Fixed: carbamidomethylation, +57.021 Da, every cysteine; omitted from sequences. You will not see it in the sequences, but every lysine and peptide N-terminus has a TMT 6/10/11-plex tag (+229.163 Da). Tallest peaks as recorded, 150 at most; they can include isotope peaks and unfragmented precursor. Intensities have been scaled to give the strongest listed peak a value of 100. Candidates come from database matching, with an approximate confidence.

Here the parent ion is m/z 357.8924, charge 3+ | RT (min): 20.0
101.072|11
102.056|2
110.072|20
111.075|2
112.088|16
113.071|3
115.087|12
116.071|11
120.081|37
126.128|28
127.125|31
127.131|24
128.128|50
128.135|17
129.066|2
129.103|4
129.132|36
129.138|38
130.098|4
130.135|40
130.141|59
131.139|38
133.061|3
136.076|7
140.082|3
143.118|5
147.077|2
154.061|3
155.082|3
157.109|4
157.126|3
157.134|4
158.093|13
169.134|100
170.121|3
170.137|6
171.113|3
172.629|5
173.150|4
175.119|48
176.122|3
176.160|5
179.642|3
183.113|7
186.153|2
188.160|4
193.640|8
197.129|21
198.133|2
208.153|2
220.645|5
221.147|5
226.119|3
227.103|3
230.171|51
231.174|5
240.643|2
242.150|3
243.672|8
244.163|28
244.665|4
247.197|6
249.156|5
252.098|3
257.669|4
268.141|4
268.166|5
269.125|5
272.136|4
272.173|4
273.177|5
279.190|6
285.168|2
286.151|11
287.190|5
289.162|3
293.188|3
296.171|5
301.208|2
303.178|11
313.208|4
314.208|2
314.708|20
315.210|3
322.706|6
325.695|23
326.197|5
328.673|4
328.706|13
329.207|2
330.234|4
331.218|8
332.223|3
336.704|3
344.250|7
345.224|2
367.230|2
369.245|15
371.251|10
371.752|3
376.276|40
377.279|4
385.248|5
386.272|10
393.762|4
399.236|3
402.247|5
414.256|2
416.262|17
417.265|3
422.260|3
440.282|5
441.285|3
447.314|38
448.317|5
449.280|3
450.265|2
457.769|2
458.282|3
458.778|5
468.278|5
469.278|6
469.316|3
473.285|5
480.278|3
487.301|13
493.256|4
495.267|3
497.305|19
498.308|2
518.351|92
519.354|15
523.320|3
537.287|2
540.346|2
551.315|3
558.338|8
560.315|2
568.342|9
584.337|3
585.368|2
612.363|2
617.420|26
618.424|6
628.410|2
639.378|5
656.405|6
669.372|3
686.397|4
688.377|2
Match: RQAALQR - 99%
Chemical formula: C42[13C]4H83N16[15N]O12 | Mass error: +3.9 ppm | Matched intensity: 45% | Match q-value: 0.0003 | From protein: Myelin protein P0 (Mpz, P27573) | Residues: 186-192 | Protein's organism: Mus musculus | Precursor neutral mass: 1070.655 Da
Marked peaks: reporter (130.14) | cleaved tag (230.17) | reporter (128.13) | y1 (175.12) | reporter (130.14) | reporter (129.14) | reporter (131.14) | reporter (129.13) | reporter (127.13) | reporter (126.13) | reporter (127.13) | b2-NH3 (497.31) | y3 (416.26) | reporter (128.14) | imm. R-NH3 (112.09) | y4 (487.30) | b4²⁺ (328.71) | y1-NH3 (158.09) | y2 (303.18) | imm. Q (101.07) | y2-NH3 (286.15) | b1 (386.27) | b3-NH3 (568.34) | b1²⁺ (193.64) | y5 (558.34) | b4 (656.41) | b5²⁺ (385.25) | b2-NH3²⁺ (249.16) | cleaved tag isotope (231.17) | b4-NH3 (639.38) | y6 (686.40) | b2²⁺ (257.67) | y1-H2O (157.11) | b6²⁺ (449.28) | b3²⁺ (293.19) | y1 isotope (176.12) | y3 isotope (417.27) | y6-NH3 (669.37) | y3-NH3 (399.24) | b4²⁺ isotope (329.21) | b3 (585.37) | b2-NH3 isotope (498.31) | a4 (628.41) | y2-H2O (285.17)

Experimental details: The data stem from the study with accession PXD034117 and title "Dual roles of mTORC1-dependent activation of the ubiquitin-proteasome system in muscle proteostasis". This one is from Mus musculus. Experimental condition: material: skeletal muscle. Protease: trypsin. Mass spectrometer used: Q Exactive HF.